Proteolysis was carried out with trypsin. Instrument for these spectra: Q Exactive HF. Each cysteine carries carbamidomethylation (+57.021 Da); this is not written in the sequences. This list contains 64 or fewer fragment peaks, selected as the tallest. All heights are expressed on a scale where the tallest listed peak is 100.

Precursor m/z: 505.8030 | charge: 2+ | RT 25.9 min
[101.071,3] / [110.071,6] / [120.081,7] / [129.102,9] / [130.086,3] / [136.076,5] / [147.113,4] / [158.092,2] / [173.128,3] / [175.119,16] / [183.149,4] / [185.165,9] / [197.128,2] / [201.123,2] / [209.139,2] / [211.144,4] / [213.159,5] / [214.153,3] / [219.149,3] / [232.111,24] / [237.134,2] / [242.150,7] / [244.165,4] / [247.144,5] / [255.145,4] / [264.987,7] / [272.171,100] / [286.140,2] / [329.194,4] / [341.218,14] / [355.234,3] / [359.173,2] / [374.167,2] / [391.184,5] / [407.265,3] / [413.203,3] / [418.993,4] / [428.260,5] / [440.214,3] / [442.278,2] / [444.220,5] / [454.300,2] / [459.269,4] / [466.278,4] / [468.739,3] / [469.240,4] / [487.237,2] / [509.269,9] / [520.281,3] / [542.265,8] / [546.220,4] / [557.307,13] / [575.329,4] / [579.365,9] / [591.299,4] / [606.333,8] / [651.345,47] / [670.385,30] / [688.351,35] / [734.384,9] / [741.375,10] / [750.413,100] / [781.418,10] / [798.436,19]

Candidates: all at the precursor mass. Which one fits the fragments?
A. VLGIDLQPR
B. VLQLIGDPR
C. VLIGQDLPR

It is B, VLQLIGDPR.

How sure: high, 99%
Marked peaks: 175.12 [y1], 272.17 [y2], 444.22 [y4], 557.31 [y5], 670.39 [y6], 798.44 [y7], 213.16 [b2], 341.22 [b3], 454.30 [b4], 158.09 [y1-NH3], 255.15 [y2-NH3], 781.42 [y7-NH3], 185.17 [a2], 286.14 [int. IGD], 355.23 [int. LQL], 101.07 [imm. Q]